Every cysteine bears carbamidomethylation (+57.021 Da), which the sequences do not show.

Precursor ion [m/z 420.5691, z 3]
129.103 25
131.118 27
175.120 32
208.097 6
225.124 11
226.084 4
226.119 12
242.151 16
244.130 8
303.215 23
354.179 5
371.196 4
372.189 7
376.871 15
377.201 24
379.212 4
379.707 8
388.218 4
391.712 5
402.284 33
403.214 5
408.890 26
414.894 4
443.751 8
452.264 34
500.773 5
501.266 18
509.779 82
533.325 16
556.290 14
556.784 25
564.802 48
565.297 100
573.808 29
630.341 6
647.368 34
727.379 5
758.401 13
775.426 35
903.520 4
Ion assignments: y9-NH3 2+ 565.297; y8 2+ 509.779; y9-H2O 2+ 564.802; y6 775.426; y5 647.368; y7 2+ 452.264; y3 402.284; y1 175.120; y9 2+ 573.808; y2 303.215; y8-NH3 2+ 501.266; y4 533.325; b2 242.151; y6-NH3 758.401; b2-NH3 225.124; int. DK 244.130; y6-NH3 2+ 379.707; y7-NH3 2+ 443.751; int. QDK 372.189; y5-NH3 630.341; b6 727.379; y8-H2O 2+ 500.773; y7 903.520; p-NH3 3+ 414.894; y6 2+ 388.218
Possible peptides:
* LQDKQNMVKR, probability 0.99
PTMs: none
Molecular formula: C52H94N18O16S
Calculated mass: 1258.6816 Da
Error: +3.1 ppm
Explained intensity: 74%
Precursor neutral mass: 1258.685 Da

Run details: Source organism: Homo sapiens. The fragmentation method was HCD.